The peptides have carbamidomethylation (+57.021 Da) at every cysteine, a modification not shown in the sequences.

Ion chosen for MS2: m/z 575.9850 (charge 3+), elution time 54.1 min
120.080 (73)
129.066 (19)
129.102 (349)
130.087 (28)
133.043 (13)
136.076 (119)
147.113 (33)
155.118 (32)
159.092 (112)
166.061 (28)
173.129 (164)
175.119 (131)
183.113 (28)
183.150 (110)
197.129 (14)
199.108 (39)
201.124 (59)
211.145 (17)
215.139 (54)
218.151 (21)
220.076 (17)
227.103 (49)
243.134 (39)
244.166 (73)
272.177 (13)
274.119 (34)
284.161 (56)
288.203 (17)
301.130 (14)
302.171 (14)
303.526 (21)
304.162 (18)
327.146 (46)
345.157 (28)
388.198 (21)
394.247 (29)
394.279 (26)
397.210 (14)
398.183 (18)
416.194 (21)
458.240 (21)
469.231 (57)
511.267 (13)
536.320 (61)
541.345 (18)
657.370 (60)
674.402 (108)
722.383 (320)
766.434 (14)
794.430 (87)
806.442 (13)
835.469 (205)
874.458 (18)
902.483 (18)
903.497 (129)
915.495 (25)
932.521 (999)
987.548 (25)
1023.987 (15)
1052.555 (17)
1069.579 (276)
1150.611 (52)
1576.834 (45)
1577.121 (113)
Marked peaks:
175.12	y1+
288.20	y2+
536.32	y4+
722.38	y6+
835.47	y7+
932.52	y8+
1069.58	y9+
657.37	b6+
794.43	b7+
915.50	y8-NH3+
1052.56	y9-NH3+
183.11	b2-NH3+
874.46	b8-NH3+
987.55	b9-NH3+
766.43	a7+
183.15	int PL-CO
211.15	int PL
274.12	int SW
327.15	int ASW-H2O
345.16	int ASW
397.21	int PLGE
416.19	int AASW
458.24	int ASWI
120.08	immonium F
159.09	immonium W
Suggested sequence: KAASWIHPLGETFIR, 0.99
Chemical formula: C81H124N22O20; Theoretical neutral mass: 1724.9362 Da; Mass error: -1.8 ppm; Species: Schistosoma mansoni; Neutral mass: 1724.933 Da

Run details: The sample was prepared from Schistosoma mansoni. Recorded for this sample: material: esophageal fragment; time: adult, 45 days after mouse infection. Digestion was done with trypsin.